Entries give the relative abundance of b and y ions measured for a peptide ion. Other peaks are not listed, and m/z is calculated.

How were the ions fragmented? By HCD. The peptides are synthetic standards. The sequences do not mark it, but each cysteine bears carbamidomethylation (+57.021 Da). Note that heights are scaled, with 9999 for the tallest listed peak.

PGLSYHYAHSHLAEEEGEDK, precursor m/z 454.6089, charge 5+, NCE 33
ion at 147.113, 6703 "y1"; ion at 155.081, 3139 "b2"; ion at 262.140, 9320 "y2"; ion at 268.166, 717 "b3"
ion at 328.164, 2147 "b6²⁺"; ion at 355.198, 461 "b4"; ion at 391.182, 1056 "y3"; ion at 409.695, 1395 "b7²⁺"
ion at 417.528, 5649 "b11³⁺"; ion at 445.214, 538 "b8²⁺"; ion at 448.204, 9999 "y4"; ion at 478.902, 2915 "b13³⁺"
ion at 513.743, 1439 "b9²⁺"; ion at 518.261, 621 "b5"; ion at 521.916, 1617 "b14³⁺"; ion at 557.259, 2157 "b10²⁺"
ion at 577.246, 3064 "y5"; ion at 625.789, 5849 "b11²⁺"; ion at 655.320, 1769 "b6"; ion at 682.331, 1265 "b12²⁺"
ion at 717.849, 1308 "b13²⁺"; ion at 782.371, 568 "b14²⁺"; ion at 818.383, 497 "b7"; ion at 889.420, 1214 "b8"
ion at 1026.479, 434 "b9"; ion at 1113.511, 620 "b10"

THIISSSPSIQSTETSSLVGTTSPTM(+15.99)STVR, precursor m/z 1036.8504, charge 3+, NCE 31
ion at 175.119, 576 "y1"; ion at 239.114, 2925 "b2"; ion at 352.198, 2863 "b3"; ion at 462.267, 592 "y4"
ion at 465.282, 2075 "b4"; ion at 552.314, 966 "b5"; ion at 619.822, 1118 "b12²⁺"; ion at 726.378, 2107 "b7"
ion at 734.868, 800 "b14²⁺"; ion at 785.391, 1338 "b15²⁺"; ion at 807.403, 5014 "y7"; ion at 894.435, 3469 "y8"
ion at 910.463, 1556 "b9"; ion at 995.483, 2551 "y9"; ion at 1023.547, 2143 "b10"; ion at 1096.530, 2027 "y10"
ion at 1151.605, 2479 "b11"; ion at 1153.552, 9999 "y11"; ion at 1252.620, 3772 "y12"; ion at 1365.704, 933 "y13"
ion at 1468.728, 970 "b14"

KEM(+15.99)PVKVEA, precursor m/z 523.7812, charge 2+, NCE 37
ion at 219.098, 2953 "y2"; ion at 258.145, 1661 "b2"; ion at 301.154, 161 "b5²⁺"; ion at 318.166, 1256 "y3"
ion at 321.695, 429 "y6²⁺"; ion at 395.212, 329 "y7²⁺"; ion at 405.180, 5309 "b3"; ion at 414.736, 3492 "b7²⁺"
ion at 446.261, 4843 "y4"; ion at 479.257, 2734 "b8²⁺"; ion at 502.233, 445 "b4"; ion at 545.329, 549 "y5"
ion at 601.301, 9999 "b5"; ion at 642.382, 4764 "y6"; ion at 729.396, 4637 "b6"; ion at 789.417, 1191 "y7"
ion at 828.465, 1404 "b7"; ion at 918.460, 801 "y8"; ion at 957.507, 86 "b8"